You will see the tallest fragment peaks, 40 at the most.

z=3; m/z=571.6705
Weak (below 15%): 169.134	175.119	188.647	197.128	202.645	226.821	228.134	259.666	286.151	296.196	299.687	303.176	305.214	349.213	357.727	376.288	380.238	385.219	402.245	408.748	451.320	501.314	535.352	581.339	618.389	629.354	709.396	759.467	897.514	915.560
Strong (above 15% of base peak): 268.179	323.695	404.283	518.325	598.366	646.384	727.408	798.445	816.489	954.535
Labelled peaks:
m/z 175.119: y1 +R
m/z 303.176: y2 +Q
m/z 402.245: y3 +V
m/z 501.314: y4 +V
m/z 598.366: y5 +P
m/z 299.687: y5²⁺
m/z 727.408: y6 +E
m/z 798.445: y7 +A
m/z 897.514: y8 +V
m/z 954.535: y9 +G
m/z 404.283: b1 +[+304.2071]-V
m/z 518.325: b2 +N
m/z 646.384: b3 +Q
m/z 759.467: b4 +L
m/z 816.489: b5 +G
m/z 915.560: b6 +V
m/z 286.151: y2-NH3
m/z 385.219: y3-NH3
m/z 581.339: y5-NH3
m/z 709.396: y6-H2O
m/z 629.354: b3-NH3
m/z 376.288: a1
m/z 618.389: a3
m/z 169.134: int(PV-CO)
m/z 197.128: int(PV)
m/z 228.134: int(VQ)
m/z 296.196: int(PVV)
m/z 305.214: cleaved tag
Top candidate: [+304.2071]-VNQLGVAEPVVQR, 99%
Mods: a TMTpro tag on the N-terminus; Molecular formula: C69[13C]7H130N20[15N]2O22; Theoretical neutral mass: 1711.9906 Da; Share of listed intensity explained: 82%; Cleavages seen: 12 of 12; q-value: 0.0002; Precursor neutral mass: 1711.990 Da; Order not shown by the fragments: none

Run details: The protease here was trypsin. MS instrument: Orbitrap Fusion Lumos.